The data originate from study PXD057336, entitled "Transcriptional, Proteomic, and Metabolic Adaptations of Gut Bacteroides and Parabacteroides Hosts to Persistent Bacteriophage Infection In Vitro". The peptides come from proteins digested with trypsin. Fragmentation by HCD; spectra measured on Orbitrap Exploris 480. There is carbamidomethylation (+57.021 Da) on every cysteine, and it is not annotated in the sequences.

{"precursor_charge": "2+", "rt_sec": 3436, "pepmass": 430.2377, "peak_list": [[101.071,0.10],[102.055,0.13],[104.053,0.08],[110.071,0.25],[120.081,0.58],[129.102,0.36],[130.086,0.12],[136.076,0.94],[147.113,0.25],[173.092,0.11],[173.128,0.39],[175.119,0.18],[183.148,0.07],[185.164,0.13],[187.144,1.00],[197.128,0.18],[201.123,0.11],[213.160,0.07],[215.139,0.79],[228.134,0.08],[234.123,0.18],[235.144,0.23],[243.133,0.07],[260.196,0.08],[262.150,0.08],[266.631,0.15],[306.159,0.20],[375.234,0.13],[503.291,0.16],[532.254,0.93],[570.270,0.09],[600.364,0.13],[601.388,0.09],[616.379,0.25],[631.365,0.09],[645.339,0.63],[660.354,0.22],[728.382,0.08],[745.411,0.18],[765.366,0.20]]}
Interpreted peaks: 175.119 -> y1 +R, 306.159 -> y2 +M, 532.254 -> y4 +PE, 266.631 -> y4++, 645.339 -> y5 +I, 215.139 -> b2 +TI, 197.128 -> b2-H2O, 187.144 -> a2, 102.055 -> immonium E, 104.053 -> immonium M
Leading candidate: TIIPEMR
P(correct): 95%
Alternatives: n/a
Mods: none | Molecular formula: C37H66N10O11S | Precursor mass error: -2.9 ppm | Matched intensity: 42% | Cleavages seen: 4 of 6 | Observed mass: 858.461 Da | Residues the ladder does not order: T1-I2, P4-E5